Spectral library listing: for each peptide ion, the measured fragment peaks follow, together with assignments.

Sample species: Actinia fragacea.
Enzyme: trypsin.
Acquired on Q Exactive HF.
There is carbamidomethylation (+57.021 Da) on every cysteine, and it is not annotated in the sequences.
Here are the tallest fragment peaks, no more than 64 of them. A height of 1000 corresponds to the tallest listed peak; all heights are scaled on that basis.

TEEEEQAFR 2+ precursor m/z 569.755
m/z 101.071 intensité 139 [imm Q]
m/z 102.055 intensité 161 [imm E]
m/z 110.071 intensité 260
m/z 126.055 intensité 695
m/z 129.102 intensité 379
m/z 130.086 intensité 106
m/z 132.076 intensité 246
m/z 136.075 intensité 619
m/z 138.054 intensité 154
m/z 140.070 intensité 121
m/z 147.112 intensité 254
m/z 155.081 intensité 115
m/z 157.133 intensité 320
m/z 168.065 intensité 182
m/z 173.091 intensité 147
m/z 173.128 intensité 134
m/z 175.118 intensité 394 [y1+]
m/z 183.076 intensité 99
m/z 185.091 intensité 155
m/z 185.128 intensité 133
m/z 189.086 intensité 90
m/z 193.096 intensité 95
m/z 201.122 intensité 114
m/z 203.102 intensité 767 [a2+]
m/z 204.086 intensité 196
m/z 211.144 intensité 107
m/z 213.086 intensité 95 [b2-H2O+]
m/z 226.082 intensité 121
m/z 227.113 intensité 145
m/z 231.096 intensité 552 [b2+]
m/z 241.081 intensité 124
m/z 243.108 intensité 152
m/z 244.165 intensité 279
m/z 259.092 intensité 113
m/z 262.139 intensité 111
m/z 272.170 intensité 693
m/z 284.159 intensité 146
m/z 303.212 intensité 282
m/z 322.186 intensité 134 [y2+]
m/z 335.133 intensité 88
m/z 357.248 intensité 497
m/z 375.165 intensité 136
m/z 393.223 intensité 160 [y3+]
m/z 425.201 intensité 130
m/z 521.281 intensité 202 [y4+]
m/z 553.257 intensité 101
m/z 620.297 intensité 165
m/z 650.322 intensité 346 [y5+]
m/z 673.326 intensité 129
m/z 682.301 intensité 152
m/z 698.274 intensité 139
m/z 757.414 intensité 99
m/z 770.336 intensité 114
m/z 779.363 intensité 436 [y6+]
m/z 783.358 intensité 111
m/z 795.385 intensité 133
m/z 836.384 intensité 193
m/z 870.391 intensité 348
m/z 890.394 intensité 182 [y7-H2O+]
m/z 896.429 intensité 269
m/z 908.406 intensité 1000 [y7+]
m/z 955.418 intensité 259
m/z 969.461 intensité 121
m/z 1083.499 intensité 89
Match probability: 99%

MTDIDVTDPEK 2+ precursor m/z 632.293
m/z 101.071 intensité 244
m/z 102.055 intensité 196 [imm E]
m/z 104.053 intensité 748 [imm M]
m/z 110.071 intensité 118
m/z 120.080 intensité 197
m/z 129.102 intensité 593 [y1-H2O+]
m/z 130.086 intensité 270 [y1-NH3+]
m/z 136.075 intensité 424
m/z 147.112 intensité 508 [y1+]
m/z 159.090 intensité 126
m/z 160.078 intensité 539
m/z 169.060 intensité 127
m/z 169.096 intensité 120
m/z 171.112 intensité 132
m/z 175.118 intensité 143
m/z 186.086 intensité 313
m/z 187.071 intensité 145
m/z 187.143 intensité 185
m/z 201.122 intensité 298 [int(VT)]
m/z 203.120 intensité 211
m/z 205.100 intensité 456 [a2+]
m/z 212.102 intensité 158
m/z 215.084 intensité 124 [b2-H2O+]
m/z 215.138 intensité 168
m/z 217.081 intensité 165 [int(TD)]
m/z 227.102 intensité 196 [int(PE)]
m/z 229.117 intensité 179 [int(DI)]
m/z 233.094 intensité 268 [b2+]
m/z 235.107 intensité 185
m/z 240.097 intensité 233
m/z 242.149 intensité 162
m/z 243.133 intensité 182
m/z 256.091 intensité 176
m/z 258.107 intensité 335
m/z 258.143 intensité 189 [y2-H2O+]
m/z 274.102 intensité 156
m/z 325.185 intensité 188
m/z 330.110 intensité 199 [b3-H2O+]
m/z 341.180 intensité 129
m/z 348.120 intensité 435 [b3+]
m/z 353.180 intensité 150
m/z 357.174 intensité 151
m/z 371.190 intensité 125
m/z 373.206 intensité 1000 [y3+]
m/z 433.209 intensité 116
m/z 438.232 intensité 215
m/z 488.234 intensité 140 [y4+]
m/z 589.279 intensité 326 [y5+]
m/z 666.341 intensité 123
m/z 688.347 intensité 294 [y6+]
m/z 689.335 intensité 129
m/z 754.854 intensité 113
m/z 777.375 intensité 182
m/z 794.399 intensité 313
m/z 803.372 intensité 751 [y7+]
m/z 824.456 intensité 147
m/z 849.444 intensité 189
m/z 893.466 intensité 273
m/z 916.458 intensité 276 [y8+]
m/z 964.471 intensité 270
m/z 967.514 intensité 114
m/z 1031.483 intensité 590 [y9+]
m/z 1132.530 intensité 354 [y10+]
m/z 1149.548 intensité 120
Match probability: 99%